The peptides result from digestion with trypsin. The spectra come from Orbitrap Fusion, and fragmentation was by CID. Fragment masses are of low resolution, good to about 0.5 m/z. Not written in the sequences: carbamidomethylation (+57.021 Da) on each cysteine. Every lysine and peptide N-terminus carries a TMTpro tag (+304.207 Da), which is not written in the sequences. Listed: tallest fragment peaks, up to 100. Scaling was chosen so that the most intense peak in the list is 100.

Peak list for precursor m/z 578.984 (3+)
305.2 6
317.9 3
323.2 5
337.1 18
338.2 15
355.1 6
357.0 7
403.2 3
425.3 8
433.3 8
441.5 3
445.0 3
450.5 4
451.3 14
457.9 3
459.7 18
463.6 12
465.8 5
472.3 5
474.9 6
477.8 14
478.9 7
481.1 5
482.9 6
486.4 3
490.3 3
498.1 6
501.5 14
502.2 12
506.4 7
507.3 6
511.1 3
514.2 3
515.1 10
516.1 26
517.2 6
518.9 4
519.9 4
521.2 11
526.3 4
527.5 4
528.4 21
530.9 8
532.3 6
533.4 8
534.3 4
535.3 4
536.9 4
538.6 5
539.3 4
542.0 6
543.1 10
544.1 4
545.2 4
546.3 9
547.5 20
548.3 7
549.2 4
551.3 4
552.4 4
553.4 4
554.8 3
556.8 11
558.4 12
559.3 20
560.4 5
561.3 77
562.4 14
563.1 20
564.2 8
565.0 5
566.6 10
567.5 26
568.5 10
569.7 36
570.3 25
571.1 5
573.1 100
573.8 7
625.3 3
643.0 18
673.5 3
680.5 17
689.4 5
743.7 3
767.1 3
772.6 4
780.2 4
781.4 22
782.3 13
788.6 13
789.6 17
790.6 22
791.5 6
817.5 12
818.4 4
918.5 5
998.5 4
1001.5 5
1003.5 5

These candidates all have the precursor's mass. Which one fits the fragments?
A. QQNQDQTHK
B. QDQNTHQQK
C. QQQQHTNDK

Choose C, QQQQHTNDK. b and y ion matches: 8 for A, 6 for B and 13 for C.

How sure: 99%
Fragment annotation:
573.1,prec-18(3+)
561.3,b2
781.4,y4
528.4,b6(2+)
643.0,b8(2+) or y8-18(2+)
459.7,y5(2+)
680.5,y3
477.8,b5(2+)
451.3,y1
562.4,b2 M+1
782.3,y4 M+1
817.5,b4
566.6,y2
918.5,y5
689.4,b3
818.4,b4 M+1